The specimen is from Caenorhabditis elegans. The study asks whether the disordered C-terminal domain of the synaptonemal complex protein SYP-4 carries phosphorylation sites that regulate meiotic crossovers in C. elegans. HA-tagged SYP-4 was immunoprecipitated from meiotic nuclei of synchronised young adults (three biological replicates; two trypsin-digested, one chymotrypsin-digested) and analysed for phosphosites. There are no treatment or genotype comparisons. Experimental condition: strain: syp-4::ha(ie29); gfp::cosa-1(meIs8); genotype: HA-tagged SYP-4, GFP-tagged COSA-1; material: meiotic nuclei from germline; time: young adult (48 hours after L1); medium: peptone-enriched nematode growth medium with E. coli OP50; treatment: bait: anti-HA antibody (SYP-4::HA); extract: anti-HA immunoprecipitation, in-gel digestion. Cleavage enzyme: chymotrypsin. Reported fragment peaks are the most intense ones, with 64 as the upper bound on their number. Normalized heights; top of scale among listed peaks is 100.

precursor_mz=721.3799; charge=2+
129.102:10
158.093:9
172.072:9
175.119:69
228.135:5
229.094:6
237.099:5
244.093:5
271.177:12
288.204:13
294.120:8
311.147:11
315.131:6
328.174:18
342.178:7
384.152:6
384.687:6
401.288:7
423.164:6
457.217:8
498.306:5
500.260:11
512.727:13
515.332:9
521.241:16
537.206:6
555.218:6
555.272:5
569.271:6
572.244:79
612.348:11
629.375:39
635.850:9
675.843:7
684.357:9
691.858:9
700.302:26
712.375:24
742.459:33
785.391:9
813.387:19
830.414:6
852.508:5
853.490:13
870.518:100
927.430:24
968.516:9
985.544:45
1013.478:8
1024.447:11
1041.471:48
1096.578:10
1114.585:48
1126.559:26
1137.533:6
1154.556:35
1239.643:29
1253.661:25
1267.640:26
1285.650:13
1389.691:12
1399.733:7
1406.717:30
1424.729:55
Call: GNREDQINNLLR
Assignment confidence: 0.99
Modifications: none; Calculated mass: 1440.7433 Da; Precursor mass error: +1.3 ppm; Share of listed intensity explained: 82%; Cleavages seen: 10 of 11; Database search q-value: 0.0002; From protein: Large ribosomal subunit protein uL30 (rpl-7, O01802); Residues: 230-241; Organism: Caenorhabditis elegans; Termini: one end was not made by the enzyme
Labelled peaks: {"y7": 870.52, "b5": 572.24, "y1": 175.12, "y9": 1114.59, "b9": 1041.47, "y8": 985.54, "y5": 629.38, "b10": 1154.56, "y6": 742.46, "a11": 1239.64, "a10": 1126.56, "b11": 1267.64, "b6": 700.30, "y10-NH3": 1253.66, "b8": 927.43, "precursor-H2O^2+": 712.38, "b7": 813.39, "b3": 328.17, "b9^2+": 521.24, "y7-NH3": 853.49, "y2": 288.20, "b9-NH3^2+": 512.73, "y2-NH3": 271.18, "b3-NH3": 311.15, "b9-NH3": 1024.45, "y5-NH3": 612.35, "y9-H2O": 1096.58, "b2": 172.07, "y4": 515.33, "y8-NH3": 968.52, "y10^2+": 635.85, "a7": 785.39, "y11-NH3^2+": 684.36, "y1-NH3": 158.09, "b4": 457.22, "a9": 1013.48, "internal INN": 342.18, "y3": 401.29, "b5-NH3": 555.22, "b10-NH3": 1137.53, "internal NN": 229.09, "b10-NH3^2+": 569.27, "internal DQ": 244.09, "internal IN": 228.14, "y4-NH3": 498.31}